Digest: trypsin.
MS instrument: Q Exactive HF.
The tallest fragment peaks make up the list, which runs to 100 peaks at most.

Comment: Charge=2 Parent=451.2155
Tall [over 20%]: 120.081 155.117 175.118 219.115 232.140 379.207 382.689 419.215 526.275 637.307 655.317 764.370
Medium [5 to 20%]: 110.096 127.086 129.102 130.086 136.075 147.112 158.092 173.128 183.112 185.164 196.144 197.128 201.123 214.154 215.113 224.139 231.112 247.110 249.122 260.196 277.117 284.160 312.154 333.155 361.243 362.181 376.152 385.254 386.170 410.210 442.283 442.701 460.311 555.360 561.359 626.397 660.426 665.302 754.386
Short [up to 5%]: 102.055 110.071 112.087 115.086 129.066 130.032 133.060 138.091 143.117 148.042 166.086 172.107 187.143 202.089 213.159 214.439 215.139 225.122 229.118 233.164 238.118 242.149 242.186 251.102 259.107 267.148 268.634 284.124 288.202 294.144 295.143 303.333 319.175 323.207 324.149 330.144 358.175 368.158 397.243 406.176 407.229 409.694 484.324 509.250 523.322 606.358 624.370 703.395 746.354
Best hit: M[+15.9949]VEFFGR
Certainty: almost certain, 99%
Calculated mass: 900.4164 Da | Precursor mass error: +0.1 ppm | Cleavages seen: 6 of 6 | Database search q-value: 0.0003 | Precursor neutral mass: 900.416 Da
Fragment ions: 102.06 is immonium E, 112.09 is immonium R-17, 120.08 is immonium F, 158.09 is y1-17, 175.12 is y1, 183.11 is b2-64, 201.12 is int. VE-28, 215.11 is y2-17, 219.12 is a2, 229.12 is int. VE, 232.14 is y2, 247.11 is b2, 249.12 is int. EF-28, 259.11 is int. EF-18, 267.15 is int. FF-28, 277.12 is int. EF, 295.14 is int. FF, 312.15 is b3-64, 362.18 is y3-17, 376.15 is b3, 379.21 is y3, 419.22 is prec-64^2+, 442.70 is prec-17^2+, 509.25 is y4-17, 526.28 is y4, 637.31 is y5-18, 655.32 is y5, 754.39 is y6